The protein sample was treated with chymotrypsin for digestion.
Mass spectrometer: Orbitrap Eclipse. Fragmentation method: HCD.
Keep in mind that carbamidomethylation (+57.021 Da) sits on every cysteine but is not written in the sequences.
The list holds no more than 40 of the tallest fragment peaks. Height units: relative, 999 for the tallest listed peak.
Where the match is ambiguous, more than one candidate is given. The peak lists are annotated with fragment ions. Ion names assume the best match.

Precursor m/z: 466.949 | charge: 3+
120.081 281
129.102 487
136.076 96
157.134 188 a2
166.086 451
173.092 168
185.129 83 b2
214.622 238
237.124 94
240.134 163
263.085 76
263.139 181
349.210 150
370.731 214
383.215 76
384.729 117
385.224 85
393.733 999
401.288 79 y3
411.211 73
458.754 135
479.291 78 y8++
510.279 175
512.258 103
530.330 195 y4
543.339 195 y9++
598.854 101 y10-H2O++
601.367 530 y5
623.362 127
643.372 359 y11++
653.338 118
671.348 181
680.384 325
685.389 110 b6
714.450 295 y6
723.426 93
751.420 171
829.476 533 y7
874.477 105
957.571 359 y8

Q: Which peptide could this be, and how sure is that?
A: LAEKKDIAERLL (almost certain)